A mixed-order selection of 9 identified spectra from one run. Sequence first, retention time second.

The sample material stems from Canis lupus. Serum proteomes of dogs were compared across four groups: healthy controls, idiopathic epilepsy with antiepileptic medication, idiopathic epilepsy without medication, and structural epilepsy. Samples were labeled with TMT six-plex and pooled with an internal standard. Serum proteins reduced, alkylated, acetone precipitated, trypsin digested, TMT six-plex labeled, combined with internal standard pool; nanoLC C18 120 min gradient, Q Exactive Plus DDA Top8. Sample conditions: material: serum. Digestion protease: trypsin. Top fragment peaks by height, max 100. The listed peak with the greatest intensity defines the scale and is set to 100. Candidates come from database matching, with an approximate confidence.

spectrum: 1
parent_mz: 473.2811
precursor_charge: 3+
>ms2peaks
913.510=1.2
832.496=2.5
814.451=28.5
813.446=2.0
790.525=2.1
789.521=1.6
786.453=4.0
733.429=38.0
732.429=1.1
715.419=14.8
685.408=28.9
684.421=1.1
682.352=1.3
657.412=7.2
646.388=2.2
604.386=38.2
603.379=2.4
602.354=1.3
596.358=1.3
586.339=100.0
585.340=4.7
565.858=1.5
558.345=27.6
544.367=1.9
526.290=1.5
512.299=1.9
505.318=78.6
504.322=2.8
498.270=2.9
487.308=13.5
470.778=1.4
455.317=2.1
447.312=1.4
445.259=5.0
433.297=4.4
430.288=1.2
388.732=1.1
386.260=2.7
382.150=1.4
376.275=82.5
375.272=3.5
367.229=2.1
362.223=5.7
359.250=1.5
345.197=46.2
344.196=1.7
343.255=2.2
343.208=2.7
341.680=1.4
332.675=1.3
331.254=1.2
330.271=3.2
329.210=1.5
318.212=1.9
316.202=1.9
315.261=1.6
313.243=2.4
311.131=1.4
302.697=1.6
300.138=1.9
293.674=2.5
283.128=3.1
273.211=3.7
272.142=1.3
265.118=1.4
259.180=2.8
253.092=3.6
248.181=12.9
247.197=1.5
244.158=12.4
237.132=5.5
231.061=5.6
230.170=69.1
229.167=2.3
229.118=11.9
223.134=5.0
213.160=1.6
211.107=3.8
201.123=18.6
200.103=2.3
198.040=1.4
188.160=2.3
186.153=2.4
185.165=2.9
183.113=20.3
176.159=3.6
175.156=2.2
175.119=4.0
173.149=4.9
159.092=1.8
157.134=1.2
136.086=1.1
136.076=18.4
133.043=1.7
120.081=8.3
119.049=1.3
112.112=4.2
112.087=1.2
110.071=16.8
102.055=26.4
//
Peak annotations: immonium E at 102.055 | LV-CO internal at 185.165 | VE-CO internal at 201.123 | VE-H2O internal at 211.107 | LV internal at 213.160 | VE internal at 229.118 | intact tag at 230.170 | y2-H2O(2+) at 244.158 | y3(2+) at 302.697 | b1 at 345.197 | y1-NH3 at 359.250 | y1 at 376.275 | a2 at 445.259 | y2-H2O at 487.308 | y2 at 505.318 | a3 at 558.345 | b3 at 586.339 | y3 at 604.386 | a4 at 657.412 | b4 at 685.408 | y4-H2O at 715.419 | y4 at 733.429 | a5 at 786.453 | b5 at 814.451 | y5 at 832.496 | b6 at 913.510
Call: (tmt)-N(deam)QLVEVEK(tmt)
Estimated confidence: 99%
Recorded at 64.2 min

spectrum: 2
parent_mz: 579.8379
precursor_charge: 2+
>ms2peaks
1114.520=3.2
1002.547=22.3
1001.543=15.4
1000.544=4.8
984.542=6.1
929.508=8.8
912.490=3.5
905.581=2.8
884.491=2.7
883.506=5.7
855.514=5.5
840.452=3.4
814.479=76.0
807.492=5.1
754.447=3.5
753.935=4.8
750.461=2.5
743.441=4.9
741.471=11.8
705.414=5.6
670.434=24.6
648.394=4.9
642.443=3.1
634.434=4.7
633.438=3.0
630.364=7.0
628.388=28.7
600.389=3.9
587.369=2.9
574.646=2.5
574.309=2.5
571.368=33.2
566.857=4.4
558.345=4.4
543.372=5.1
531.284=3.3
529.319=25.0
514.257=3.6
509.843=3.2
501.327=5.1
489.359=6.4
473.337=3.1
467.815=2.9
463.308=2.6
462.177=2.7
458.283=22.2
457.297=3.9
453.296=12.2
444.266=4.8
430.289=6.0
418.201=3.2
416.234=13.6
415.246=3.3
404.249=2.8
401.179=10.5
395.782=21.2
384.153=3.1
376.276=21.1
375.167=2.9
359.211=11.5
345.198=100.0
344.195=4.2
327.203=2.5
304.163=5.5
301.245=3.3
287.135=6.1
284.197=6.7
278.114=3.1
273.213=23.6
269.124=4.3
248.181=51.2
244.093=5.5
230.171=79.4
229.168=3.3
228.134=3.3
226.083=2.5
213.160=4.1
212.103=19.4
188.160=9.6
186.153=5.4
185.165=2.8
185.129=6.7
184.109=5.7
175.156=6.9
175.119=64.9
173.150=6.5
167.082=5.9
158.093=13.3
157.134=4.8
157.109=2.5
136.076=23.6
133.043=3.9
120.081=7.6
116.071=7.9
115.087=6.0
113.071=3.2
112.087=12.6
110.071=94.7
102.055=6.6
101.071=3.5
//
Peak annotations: immonium E at 102.055 | immonium R-NH3 at 112.087 | y1-H2O at 157.109 | y1-NH3 at 158.093 | y1 at 175.119 | intact tag at 230.171 | AIV internal at 284.197 | y2-NH3 at 287.135 | y2 at 304.163 | VLN internal at 327.203 | b1 at 345.198 | y3-NH3 at 401.179 | b2 at 416.234 | y3 at 418.201 | a3 at 501.327 | y4-NH3 at 514.257 | b3 at 529.319 | y4 at 531.284 | a4 at 600.389 | b4 at 628.388 | b5 at 741.471 | y6 at 743.441 | y7 at 814.479 | b6 at 855.514
Call: (tmt)-N(deam)AIVLNER
Estimated confidence: 99%
Recorded at 58.9 min

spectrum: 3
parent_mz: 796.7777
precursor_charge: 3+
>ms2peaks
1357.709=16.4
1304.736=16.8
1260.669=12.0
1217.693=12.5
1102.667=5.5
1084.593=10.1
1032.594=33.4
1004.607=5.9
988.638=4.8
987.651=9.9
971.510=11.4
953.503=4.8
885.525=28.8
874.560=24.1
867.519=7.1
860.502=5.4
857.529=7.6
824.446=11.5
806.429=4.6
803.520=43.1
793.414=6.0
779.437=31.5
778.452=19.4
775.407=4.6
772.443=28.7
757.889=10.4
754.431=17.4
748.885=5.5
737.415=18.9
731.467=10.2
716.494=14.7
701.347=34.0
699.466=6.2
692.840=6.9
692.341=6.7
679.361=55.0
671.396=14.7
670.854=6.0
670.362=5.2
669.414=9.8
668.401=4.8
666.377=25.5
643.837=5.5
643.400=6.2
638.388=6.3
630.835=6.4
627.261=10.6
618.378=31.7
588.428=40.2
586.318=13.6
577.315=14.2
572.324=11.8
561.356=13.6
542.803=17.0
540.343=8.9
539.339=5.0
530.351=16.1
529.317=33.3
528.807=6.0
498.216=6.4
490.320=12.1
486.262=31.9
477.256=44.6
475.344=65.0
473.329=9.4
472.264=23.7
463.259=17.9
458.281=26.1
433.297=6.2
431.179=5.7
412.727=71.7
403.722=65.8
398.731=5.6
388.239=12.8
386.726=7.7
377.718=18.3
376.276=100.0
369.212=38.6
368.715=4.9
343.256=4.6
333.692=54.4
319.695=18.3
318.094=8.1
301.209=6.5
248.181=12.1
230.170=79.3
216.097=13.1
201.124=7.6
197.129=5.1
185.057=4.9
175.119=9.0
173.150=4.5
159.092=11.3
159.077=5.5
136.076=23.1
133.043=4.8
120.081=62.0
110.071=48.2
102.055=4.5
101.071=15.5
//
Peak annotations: immonium Q at 101.071 | immonium H at 110.071 | immonium F at 120.081 | AS internal at 159.077 | LS internal at 201.124 | SQ internal at 216.097 | intact tag at 230.170 | SN(deam)D internal at 318.094 | b4(2+) at 333.692 | b1 at 343.256 | b5(2+) at 369.212 | y1 at 376.276 | b6-H2O(2+) at 403.722 | b6(2+) at 412.727 | LSN(deam)D internal at 431.179 | b2 at 458.281 | y2 at 475.344 | b7-H2O(2+) at 477.256 | b7(2+) at 486.262 | b3 at 529.317 | b8(2+) at 542.803 | b9-H2O(2+) at 577.315 | b9(2+) at 586.318 | y3 at 588.428 | b10(2+) at 643.837 | b4 at 666.377 | b11-H2O(2+) at 692.341 | b11-NH3(2+) at 692.840 | y4-NH3 at 699.466 | b11(2+) at 701.347 | y4 at 716.494 | b5 at 737.415 | b12-H2O(2+) at 748.885 | b12(2+) at 757.889 | b13(2+) at 793.414 | y5 at 803.520 | b6-H2O at 806.429 | b6 at 824.446 | y6-NH3 at 857.529 | y6 at 874.560 | b7-H2O at 953.503 | b7 at 971.510 | b8 at 1084.593 | y8 at 1102.667 | y9 at 1217.693 | y10 at 1304.736
Call: (tmt)-LDAHASFLSN(deam)DLASQLVK(tmt)
Estimated confidence: 99%
Recorded at 86.3 min

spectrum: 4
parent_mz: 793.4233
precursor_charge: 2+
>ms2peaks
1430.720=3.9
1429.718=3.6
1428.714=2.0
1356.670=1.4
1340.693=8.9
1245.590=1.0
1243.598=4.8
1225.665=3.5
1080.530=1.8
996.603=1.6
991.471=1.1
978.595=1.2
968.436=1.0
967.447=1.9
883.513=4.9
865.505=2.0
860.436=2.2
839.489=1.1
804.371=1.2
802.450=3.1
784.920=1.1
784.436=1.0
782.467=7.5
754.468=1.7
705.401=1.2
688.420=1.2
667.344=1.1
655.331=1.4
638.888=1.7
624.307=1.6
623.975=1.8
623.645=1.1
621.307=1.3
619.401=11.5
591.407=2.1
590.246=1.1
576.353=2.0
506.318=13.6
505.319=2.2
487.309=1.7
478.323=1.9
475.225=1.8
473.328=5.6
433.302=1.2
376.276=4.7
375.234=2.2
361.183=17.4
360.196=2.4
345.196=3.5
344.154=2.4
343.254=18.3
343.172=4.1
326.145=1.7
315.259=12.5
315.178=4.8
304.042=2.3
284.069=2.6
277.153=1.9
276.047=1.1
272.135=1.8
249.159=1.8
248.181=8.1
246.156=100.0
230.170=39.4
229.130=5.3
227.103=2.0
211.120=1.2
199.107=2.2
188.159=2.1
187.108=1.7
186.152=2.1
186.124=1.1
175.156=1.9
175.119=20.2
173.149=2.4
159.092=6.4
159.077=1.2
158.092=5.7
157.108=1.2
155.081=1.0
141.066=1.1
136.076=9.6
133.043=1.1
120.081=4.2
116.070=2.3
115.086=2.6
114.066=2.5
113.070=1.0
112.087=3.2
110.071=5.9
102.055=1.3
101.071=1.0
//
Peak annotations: immonium R-NH3 at 112.087 | immonium Y at 136.076 | y1-H2O at 157.108 | y1-NH3 at 158.092 | y1 at 175.119 | y2-NH3 at 229.130 | intact tag at 230.170 | y2 at 246.156 | YL-CO internal at 249.159 | YL internal at 277.153 | a1 at 315.259 | y3-H2O at 343.172 | b1 at 343.254 | y3-NH3 at 344.154 | y3 at 361.183 | y8-H2O(2+) at 475.225 | a2 at 478.323 | b2 at 506.318 | a3 at 591.407 | b3 at 619.401 | a4 at 754.468 | b4 at 782.467 | b5-H2O at 865.505 | b5 at 883.513 | y8 at 967.447 | b6 at 996.603 | y9 at 1080.530 | b8 at 1225.665 | y10 at 1243.598 | b9 at 1340.693
Call: (tmt)-IYLYTLNDN(deam)AR
Estimated confidence: 99%
Recorded at 82.1 min

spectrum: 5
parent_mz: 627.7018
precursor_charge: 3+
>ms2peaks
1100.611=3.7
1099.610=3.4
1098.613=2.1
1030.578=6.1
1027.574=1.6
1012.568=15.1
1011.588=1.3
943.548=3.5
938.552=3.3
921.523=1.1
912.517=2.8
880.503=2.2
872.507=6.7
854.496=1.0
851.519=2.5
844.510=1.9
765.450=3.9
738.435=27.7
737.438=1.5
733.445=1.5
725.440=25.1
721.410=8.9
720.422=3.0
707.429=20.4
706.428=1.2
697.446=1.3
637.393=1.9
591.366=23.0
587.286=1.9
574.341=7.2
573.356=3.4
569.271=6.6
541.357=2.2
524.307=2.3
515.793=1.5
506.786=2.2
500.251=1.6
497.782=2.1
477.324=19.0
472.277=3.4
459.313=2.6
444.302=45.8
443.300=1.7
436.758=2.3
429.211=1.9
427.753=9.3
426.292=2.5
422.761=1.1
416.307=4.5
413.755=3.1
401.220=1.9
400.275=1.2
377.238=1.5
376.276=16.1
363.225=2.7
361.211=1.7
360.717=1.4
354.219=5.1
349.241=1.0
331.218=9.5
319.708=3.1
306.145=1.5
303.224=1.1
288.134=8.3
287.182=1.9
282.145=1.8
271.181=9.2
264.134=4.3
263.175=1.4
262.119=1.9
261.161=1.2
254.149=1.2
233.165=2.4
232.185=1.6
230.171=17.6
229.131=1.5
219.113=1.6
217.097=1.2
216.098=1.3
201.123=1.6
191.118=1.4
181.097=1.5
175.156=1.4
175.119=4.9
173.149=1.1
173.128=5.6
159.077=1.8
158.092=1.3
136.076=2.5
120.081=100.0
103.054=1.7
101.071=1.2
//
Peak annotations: immonium F at 120.081 | AS internal at 159.077 | SI-CO internal at 173.128 | FA-CO internal at 191.118 | SI internal at 201.123 | NT internal at 216.098 | FA internal at 219.113 | intact tag at 230.171 | IF-CO internal at 233.165 | IF internal at 261.161 | FN internal at 262.119 | PPS-H2O internal at 264.134 | PPS internal at 282.145 | y3-H2O(2+) at 287.182 | SFA-H2O internal at 288.134 | a1 at 303.224 | SFA internal at 306.145 | b1 at 331.218 | y4-H2O(2+) at 360.717 | y4-NH3(2+) at 361.211 | y1 at 376.276 | a2 at 416.307 | b2-H2O at 426.292 | PPSF internal at 429.211 | b2 at 444.302 | y2-H2O at 459.313 | y2 at 477.324 | PPSFA internal at 500.251 | b3 at 541.357 | y3-H2O at 573.356 | y3-NH3 at 574.341 | PPSFAS internal at 587.286 | y3 at 591.366 | a5 at 697.446 | b5-H2O at 707.429 | y4-H2O at 720.422 | y4-NH3 at 721.410 | b5 at 725.440 | y4 at 738.435 | a6 at 844.510 | y5 at 851.519 | b6-H2O at 854.496 | b6 at 872.507 | y6-NH3 at 921.523 | y6 at 938.552 | b7 at 943.548 | b8-H2O at 1012.568 | b8 at 1030.578
Call: (tmt)-TIPPSFASIFNTK(tmt)
Estimated confidence: 99%
Recorded at 92.3 min

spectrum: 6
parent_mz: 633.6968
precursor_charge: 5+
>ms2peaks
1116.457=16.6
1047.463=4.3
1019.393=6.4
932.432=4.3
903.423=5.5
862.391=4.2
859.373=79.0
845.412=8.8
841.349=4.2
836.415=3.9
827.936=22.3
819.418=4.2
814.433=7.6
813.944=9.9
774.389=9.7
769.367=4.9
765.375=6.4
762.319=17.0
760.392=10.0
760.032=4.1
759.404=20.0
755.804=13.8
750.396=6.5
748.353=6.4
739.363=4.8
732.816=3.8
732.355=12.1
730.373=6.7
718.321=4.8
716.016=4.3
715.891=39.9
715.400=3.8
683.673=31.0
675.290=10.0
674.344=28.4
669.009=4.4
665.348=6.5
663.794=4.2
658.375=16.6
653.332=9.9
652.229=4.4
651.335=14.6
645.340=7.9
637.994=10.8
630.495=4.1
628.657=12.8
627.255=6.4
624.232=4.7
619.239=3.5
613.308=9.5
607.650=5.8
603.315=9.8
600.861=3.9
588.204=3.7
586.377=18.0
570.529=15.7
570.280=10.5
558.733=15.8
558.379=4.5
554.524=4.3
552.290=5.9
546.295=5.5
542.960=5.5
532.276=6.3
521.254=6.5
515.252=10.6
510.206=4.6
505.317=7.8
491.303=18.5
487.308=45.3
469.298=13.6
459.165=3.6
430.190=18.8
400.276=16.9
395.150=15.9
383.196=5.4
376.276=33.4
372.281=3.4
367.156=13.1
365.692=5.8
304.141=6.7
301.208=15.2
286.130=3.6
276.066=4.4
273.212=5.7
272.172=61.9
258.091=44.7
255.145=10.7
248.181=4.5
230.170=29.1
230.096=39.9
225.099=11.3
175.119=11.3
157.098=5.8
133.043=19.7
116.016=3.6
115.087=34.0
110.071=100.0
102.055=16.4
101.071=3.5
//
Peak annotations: immonium E at 102.055 | immonium H at 110.071 | immonium C(cam) at 133.043 | y1 at 175.119 | SH internal at 225.099 | PC(cam)-CO internal at 230.096 | intact tag at 230.170 | y2-NH3 at 255.145 | PC(cam) internal at 258.091 | y2 at 272.172 | a1 at 273.212 | b1 at 301.208 | a2 at 372.281 | HPC(cam) internal at 395.150 | b2 at 400.276 | y7(2+) at 430.190 | PSC(cam)N internal at 459.165 | b3-H2O at 469.298 | b3 at 487.308 | y8(2+) at 510.206 | y4 at 515.252 | b11(3+) at 552.290 | a4 at 558.379 | y9(2+) at 558.733 | b4 at 586.377 | PSC(cam)NE internal at 588.204 | b7(2+) at 600.861 | y10(2+) at 627.255 | b13(3+) at 637.994 | PC(cam)HPC(cam) internal at 652.229 | b8(2+) at 658.375 | y5 at 675.290 | b14(3+) at 683.673 | b9(2+) at 715.891 | b15(3+) at 716.016 | PC(cam)K(tmt)D internal at 730.373 | C(cam)K(tmt)DN(deam) internal at 748.353 | b10-H2O(2+) at 750.396 | y12(2+) at 755.804 | b10(2+) at 759.404 | y6 at 762.319 | b16(3+) at 769.367 | b11-NH3(2+) at 819.418 | b11(2+) at 827.936 | y7 at 859.373 | PC(cam)K(tmt)DN(deam)S internal at 932.432 | y8 at 1019.393 | y9 at 1116.457
Call: (tmt)-AVSVPC(cam)K(tmt)DN(deam)SHPC(cam)HPC(cam)PSC(cam)NEPR
Estimated confidence: 98%
Recorded at 45.6 min

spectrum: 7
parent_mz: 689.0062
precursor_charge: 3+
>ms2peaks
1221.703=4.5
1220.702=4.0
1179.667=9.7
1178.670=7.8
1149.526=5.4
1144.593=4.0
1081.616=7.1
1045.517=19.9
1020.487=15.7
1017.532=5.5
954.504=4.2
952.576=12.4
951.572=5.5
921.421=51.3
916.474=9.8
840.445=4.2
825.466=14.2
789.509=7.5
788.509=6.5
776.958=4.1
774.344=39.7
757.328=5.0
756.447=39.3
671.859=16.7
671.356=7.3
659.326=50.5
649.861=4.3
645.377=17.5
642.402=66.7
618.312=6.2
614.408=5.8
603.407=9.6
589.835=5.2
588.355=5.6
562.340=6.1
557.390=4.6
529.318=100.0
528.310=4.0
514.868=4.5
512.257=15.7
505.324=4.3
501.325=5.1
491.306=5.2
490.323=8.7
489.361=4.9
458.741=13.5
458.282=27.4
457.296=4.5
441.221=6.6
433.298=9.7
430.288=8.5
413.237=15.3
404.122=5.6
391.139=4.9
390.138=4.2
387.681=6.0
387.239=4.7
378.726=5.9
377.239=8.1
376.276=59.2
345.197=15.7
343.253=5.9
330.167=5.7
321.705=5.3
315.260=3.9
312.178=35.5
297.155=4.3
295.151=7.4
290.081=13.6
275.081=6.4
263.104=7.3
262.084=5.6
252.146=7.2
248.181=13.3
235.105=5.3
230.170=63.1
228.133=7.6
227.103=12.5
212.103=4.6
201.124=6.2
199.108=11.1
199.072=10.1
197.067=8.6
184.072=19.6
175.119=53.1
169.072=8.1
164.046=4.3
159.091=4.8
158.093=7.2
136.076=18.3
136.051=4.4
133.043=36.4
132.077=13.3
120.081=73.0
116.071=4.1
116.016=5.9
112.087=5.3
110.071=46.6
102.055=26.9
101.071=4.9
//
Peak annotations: immonium E at 102.055 | immonium H at 110.071 | immonium R-NH3 at 112.087 | immonium F at 120.081 | immonium C(cam) at 133.043 | y1-NH3 at 158.093 | y1 at 175.119 | IN internal at 228.133 | intact tag at 230.170 | FN(deam)-CO internal at 235.105 | C(cam)E-CO internal at 262.084 | FN(deam) internal at 263.104 | NC(cam) internal at 275.081 | C(cam)E internal at 290.081 | y2-NH3 at 295.151 | y2 at 312.178 | y5(2+) at 330.167 | b1 at 345.197 | y6(2+) at 387.681 | NC(cam)E internal at 404.122 | a2 at 430.288 | y3 at 441.221 | b2 at 458.282 | a3 at 501.325 | y4 at 512.257 | b3 at 529.318 | a4 at 614.408 | b4 at 642.402 | y5 at 659.326 | b5 at 756.447 | y6-NH3 at 757.328 | b6 at 916.474 | y7 at 921.421 | y8 at 1020.487 | b7 at 1045.517 | b8 at 1144.593 | y9 at 1149.526
Call: (tmt)-DIAINC(cam)EVFN(deam)FAEHR
Estimated confidence: 99%
Recorded at 78.4 min

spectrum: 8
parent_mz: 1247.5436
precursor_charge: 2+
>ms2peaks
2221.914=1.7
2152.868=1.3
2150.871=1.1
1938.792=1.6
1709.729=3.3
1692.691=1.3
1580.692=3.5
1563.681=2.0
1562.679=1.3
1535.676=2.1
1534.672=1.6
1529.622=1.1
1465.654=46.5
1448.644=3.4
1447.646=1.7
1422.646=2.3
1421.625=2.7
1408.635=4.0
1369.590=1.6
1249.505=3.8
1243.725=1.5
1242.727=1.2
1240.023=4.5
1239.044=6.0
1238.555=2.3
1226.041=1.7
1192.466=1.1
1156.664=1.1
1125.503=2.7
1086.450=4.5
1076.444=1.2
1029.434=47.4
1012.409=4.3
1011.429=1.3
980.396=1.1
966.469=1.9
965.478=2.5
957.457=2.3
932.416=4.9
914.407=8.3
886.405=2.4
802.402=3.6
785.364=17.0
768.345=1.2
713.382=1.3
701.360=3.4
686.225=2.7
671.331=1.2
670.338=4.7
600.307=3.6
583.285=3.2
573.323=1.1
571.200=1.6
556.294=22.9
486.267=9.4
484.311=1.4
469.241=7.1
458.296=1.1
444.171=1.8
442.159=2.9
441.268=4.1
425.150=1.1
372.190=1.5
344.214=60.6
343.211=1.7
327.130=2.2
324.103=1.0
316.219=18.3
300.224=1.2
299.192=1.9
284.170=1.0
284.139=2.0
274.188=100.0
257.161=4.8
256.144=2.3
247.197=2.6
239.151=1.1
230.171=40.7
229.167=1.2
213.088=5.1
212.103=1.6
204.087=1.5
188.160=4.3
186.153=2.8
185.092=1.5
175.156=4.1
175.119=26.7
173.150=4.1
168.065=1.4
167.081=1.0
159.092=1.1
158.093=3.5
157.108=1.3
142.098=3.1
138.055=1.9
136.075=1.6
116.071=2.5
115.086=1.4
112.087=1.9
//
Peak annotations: immonium R-NH3 at 112.087 | immonium Y at 136.075 | y1-H2O at 157.108 | y1-NH3 at 158.093 | immonium W at 159.092 | y1 at 175.119 | PD-CO internal at 185.092 | NP internal at 212.103 | PD internal at 213.088 | intact tag at 230.171 | PW-CO internal at 256.144 | y2-NH3 at 257.161 | y2 at 274.188 | PW internal at 284.139 | a1 at 316.219 | C(cam)Y internal at 324.103 | PDN internal at 327.130 | b1 at 344.214 | y3-NH3 at 372.190 | C(cam)YT internal at 425.150 | b2 at 441.268 | PDND internal at 442.159 | PWC(cam) internal at 444.171 | y4-NH3 at 469.241 | y4 at 486.267 | b3 at 556.294 | PDNDE internal at 571.200 | y5-NH3 at 583.285 | y5 at 600.307 | b4 at 670.338 | PDNDEN(deam) internal at 686.225 | y6 at 701.360 | b5-NH3 at 768.345 | b5 at 785.364 | y7 at 802.402 | b6 at 914.407 | y8 at 965.478 | b7-H2O at 1011.429 | b7-NH3 at 1012.409 | b7 at 1029.434 | b8 at 1086.450 | y9 at 1125.503 | b10 at 1369.590 | y11 at 1408.635 | y12-H2O at 1447.646 | y12 at 1465.654 | b11 at 1529.622 | y13-H2O at 1562.679 | y13-H2O iso1 at 1563.681 | y13 at 1580.692 | b12 at 1692.691 | y14 at 1709.729 | y16 at 1938.792 | y18 at 2150.871
Call: (tmt)-NPDNDEN(deam)GPWC(cam)YTTNPDVR
Estimated confidence: 99%
Recorded at 70.0 min

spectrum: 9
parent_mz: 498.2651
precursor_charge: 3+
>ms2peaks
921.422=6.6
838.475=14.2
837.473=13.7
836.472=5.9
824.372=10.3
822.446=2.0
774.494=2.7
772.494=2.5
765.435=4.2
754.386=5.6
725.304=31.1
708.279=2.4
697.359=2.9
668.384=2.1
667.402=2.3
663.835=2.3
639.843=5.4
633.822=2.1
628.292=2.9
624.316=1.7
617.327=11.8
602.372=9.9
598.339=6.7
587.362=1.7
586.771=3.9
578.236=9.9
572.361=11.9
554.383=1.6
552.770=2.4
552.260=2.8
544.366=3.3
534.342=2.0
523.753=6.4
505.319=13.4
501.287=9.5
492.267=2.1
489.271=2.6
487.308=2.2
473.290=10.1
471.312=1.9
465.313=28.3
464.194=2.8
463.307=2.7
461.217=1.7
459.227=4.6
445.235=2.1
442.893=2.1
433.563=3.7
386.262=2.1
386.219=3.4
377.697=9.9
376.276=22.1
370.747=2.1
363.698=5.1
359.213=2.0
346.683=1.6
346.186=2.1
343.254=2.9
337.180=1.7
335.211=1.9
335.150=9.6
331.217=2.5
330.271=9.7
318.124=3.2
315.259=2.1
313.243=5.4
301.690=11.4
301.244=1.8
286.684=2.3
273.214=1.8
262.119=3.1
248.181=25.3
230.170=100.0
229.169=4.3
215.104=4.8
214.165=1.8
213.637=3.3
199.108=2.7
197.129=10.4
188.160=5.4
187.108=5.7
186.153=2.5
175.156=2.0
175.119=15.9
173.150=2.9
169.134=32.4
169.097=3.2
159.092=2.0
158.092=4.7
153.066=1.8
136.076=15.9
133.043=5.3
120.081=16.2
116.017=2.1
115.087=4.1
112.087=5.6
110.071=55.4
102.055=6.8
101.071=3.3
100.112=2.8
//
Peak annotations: immonium E at 102.055 | immonium R-NH3 at 112.087 | immonium F at 120.081 | immonium C(cam) at 133.043 | y1-NH3 at 158.092 | y1 at 175.119 | a2 at 187.108 | b2 at 215.104 | intact tag at 230.170 | b3(2+) at 286.684 | y2-NH3 at 318.124 | y2 at 335.150 | b4(2+) at 335.211 | y7(2+) at 461.217 | y3 at 464.194 | p-H2O(3+) at 492.267 | a3 at 544.366 | K(tmt)PV internal at 554.383 | b3 at 572.361 | y4 at 578.236 | y8(2+) at 639.843 | y9(2+) at 697.359 | y5-NH3 at 708.279 | y5 at 725.304 | y6 at 824.372 | y7 at 921.422
Call: VDK(tmt)PVFNEC(cam)R
Estimated confidence: 99%
Recorded at 49.3 min